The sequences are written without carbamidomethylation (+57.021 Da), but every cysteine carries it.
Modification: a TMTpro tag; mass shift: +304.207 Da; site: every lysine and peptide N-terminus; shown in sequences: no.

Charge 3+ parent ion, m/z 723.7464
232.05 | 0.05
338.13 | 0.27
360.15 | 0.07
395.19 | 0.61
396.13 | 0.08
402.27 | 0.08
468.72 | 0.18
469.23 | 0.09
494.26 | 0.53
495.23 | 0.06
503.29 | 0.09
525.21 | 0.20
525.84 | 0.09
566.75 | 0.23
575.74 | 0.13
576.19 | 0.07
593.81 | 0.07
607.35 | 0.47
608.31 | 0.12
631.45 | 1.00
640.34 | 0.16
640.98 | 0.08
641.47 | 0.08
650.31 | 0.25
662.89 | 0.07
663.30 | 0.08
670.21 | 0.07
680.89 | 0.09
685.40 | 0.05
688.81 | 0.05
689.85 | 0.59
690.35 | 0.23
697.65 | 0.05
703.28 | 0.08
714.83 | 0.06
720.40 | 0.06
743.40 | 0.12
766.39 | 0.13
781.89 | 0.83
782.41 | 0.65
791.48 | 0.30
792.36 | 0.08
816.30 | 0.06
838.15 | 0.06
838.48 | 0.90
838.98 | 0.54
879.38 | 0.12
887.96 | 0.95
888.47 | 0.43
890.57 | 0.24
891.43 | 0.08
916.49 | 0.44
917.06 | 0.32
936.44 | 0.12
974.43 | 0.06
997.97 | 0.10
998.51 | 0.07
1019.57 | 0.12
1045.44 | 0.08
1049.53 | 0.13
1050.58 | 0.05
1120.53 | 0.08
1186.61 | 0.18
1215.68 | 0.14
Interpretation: NFAEIGLTEVAIIVGYR
Conf.: high
Other candidates: -
Modified residues: only the fixed ones
Precursor error: +0.4 ppm
Cleavages seen: 12 of 16
Protein match: Putative nucleotide sugar-1-phosphate transferase (KY5_7127, A0A291QL22)
Location: 46-62
Precursor neutral mass: 2168.217 Da
Residues the ladder does not order: N1-E4, I5-G6
Peaks accounted for: 631.45 (b_9-H2O^2+), 887.96 (b_14^2+), 838.48 (b_13^2+), 781.89 (b_12^2+), 395.19 (y_3), 689.85 (b_10^2+), 494.26 (y_4), 607.35 (y_5), 916.49 (b_15^2+), 791.48 (y_7), 338.13 (y_2), 890.57 (y_8), 640.34 (b_9^2+), 1215.68 (y_11-H2O), 1049.53 (b_7), 766.39 (b_4), 575.74 (b_8^2+), 1019.57 (y_9), 608.31 (y_5 13C), 936.44 (b_6), 997.97 (b_16^2+), 680.89 (b_10-H2O^2+), 792.36 (y_7 13C), 891.43 (y_8 13C), 1120.53 (y_10), 396.13 (y_3 13C), 720.40 (y_6), 495.23 (y_4 13C), 1050.58 (b_7 13C)

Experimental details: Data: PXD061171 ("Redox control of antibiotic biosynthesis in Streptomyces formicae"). Species sampled: Streptomyces formicae. Sample conditions: material: whole-cell biomass; medium: SFM agar; time: 5 days growth. The digest was prepared with trypsin. Acquisition: CID on Orbitrap Eclipse. Fragment tolerance: 0.5 m/z.